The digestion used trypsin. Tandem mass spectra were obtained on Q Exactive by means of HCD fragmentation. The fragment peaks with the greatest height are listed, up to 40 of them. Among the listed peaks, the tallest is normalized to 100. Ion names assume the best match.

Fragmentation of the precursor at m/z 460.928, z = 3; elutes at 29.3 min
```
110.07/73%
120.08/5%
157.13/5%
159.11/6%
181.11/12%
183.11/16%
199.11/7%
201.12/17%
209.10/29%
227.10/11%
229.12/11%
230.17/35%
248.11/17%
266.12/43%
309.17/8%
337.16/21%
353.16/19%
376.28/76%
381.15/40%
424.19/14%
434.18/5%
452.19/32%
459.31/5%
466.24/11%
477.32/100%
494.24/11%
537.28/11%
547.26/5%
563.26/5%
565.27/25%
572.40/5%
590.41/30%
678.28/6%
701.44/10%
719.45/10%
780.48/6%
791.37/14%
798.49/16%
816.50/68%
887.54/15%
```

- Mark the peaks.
  376.28	y1 +K(tmt)
477.32	y2 +T
590.41	y3 +L
719.45	y4 +E
816.50	y5 +P
887.54	y6 +A
229.12	b2 +LD
494.24	b5 +GAH
565.27	b6 +A
791.37	b8 +PE
459.31	y2-H2O
572.40	y3-H2O
701.44	y4-H2O
798.49	y5-H2O
547.26	b6-H2O
201.12	a2
466.24	a5
537.28	a6
181.11	internal-AH-CO
199.11	internal-PE-CO
209.10	internal-AH
227.10	internal-PE
266.12	internal-GAH
337.16	internal-GAHA
381.15	internal-DGAH
110.07	Imm-H
230.17	whole tag

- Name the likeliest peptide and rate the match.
  LDGAHAPELTK(tmt) - secure, 99%

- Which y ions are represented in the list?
  y1, y2, y3, y4, y5 and y6.